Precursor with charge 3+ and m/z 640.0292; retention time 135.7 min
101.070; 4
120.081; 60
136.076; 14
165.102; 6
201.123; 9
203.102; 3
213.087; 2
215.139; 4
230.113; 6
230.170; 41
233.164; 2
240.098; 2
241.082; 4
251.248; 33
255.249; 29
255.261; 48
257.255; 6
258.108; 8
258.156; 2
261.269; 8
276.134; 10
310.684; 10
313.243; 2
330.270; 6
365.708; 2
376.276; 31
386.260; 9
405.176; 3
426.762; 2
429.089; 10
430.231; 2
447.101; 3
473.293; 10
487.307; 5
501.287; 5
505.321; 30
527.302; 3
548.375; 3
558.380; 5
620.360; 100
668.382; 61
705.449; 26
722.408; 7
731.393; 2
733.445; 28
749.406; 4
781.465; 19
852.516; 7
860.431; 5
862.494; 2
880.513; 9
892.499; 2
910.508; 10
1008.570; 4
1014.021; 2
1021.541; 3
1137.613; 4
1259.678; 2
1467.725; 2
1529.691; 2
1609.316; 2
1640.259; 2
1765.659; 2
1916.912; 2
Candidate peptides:
1. FK(tmt)DIFQEIYEK(tmt) (confidence 99%)
Mods: a TMT 6/10/11-plex tag on K2 and a TMT 6/10/11-plex tag on K11
Chemical formula: C86[13C]8H142N16[15N]2O24
Theoretical neutral mass: 1917.0653 Da
Precursor mass error: +0.2 ppm
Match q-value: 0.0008
Protein match: Isocitrate dehydrogenase [NADP] (A0A3Q2C9H4)
Residues: 222-232
Taxon: Cyprinodon variegatus
Precursor neutral mass: 1917.066 Da
Interpreted peaks: imm. Q 101.070, imm. F 120.081, imm. Y 136.076, QE-CO internal 230.113, intact tag 230.170, QE-H2O internal 240.098, QE internal 258.108, FQ internal 276.134, b3^2+ 310.684, y1 376.276, FQE internal 405.176, K(tmt)D internal 473.293, y2-H2O 487.307, y2 505.321, b3 620.360, y3 668.382, a4 705.449, b4 733.445, y4 781.465, a5 852.516, b5-H2O 862.494, b5 880.513, y5-H2O 892.499, y5 910.508, b6 1008.570, y6-NH3 1021.541, b7 1137.613

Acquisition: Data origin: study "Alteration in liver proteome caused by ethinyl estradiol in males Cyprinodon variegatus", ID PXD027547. organism=Cyprinodon variegatus. The sample: run type: fraction series; material: liver; sex: male; TMT mix: 5 ethinyl estradiol 100 ng/L pools and 5 solvent control (DMSO) pools; time: 7 days exposure. Proteins were cut into peptides with trypsin. What were the spectra measured on? LTQ Orbitrap Elite.